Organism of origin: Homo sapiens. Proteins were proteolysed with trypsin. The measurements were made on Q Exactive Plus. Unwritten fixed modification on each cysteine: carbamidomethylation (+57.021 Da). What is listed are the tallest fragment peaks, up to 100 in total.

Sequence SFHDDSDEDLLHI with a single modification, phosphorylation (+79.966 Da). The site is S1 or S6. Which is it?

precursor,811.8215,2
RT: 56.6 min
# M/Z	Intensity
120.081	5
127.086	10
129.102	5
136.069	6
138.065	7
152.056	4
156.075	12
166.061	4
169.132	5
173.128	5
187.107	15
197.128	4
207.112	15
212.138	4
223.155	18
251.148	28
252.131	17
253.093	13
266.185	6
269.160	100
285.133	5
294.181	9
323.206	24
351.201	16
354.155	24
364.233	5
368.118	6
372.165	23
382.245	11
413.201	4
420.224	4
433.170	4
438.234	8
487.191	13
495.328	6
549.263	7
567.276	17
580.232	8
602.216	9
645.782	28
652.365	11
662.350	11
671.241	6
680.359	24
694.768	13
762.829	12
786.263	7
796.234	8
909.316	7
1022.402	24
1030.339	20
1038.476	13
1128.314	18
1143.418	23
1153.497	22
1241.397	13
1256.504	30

S6 bears the modification, and the peptide is SFHDDS(ph)DEDLLHI. When tested against b3 at 372.165, b4 at 487.191 and y11^2 at 694.768, the placement at S6 holds and the placement at S1 does not.

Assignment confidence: confident, 99%
Peaks accounted for:
mz,ion
120.081,imm F
207.112,a2
251.148,y2-18
253.093,internal-HD
269.160,y2
285.133,internal-FH
354.155,b3-18
364.233,y3-18
368.118,internal-HDD
372.165,b3
382.245,y3
487.191,b4
495.328,y4
602.216,b5
645.782,y11-98^2
671.241,b6-98
694.768,y11^2
762.829,prec-98^2
786.263,b7-98
1030.339,b9-98
1038.476,y9-98
1128.314,b9
1143.418,b10-98
1153.497,y10-98
1241.397,b10
1256.504,b11-98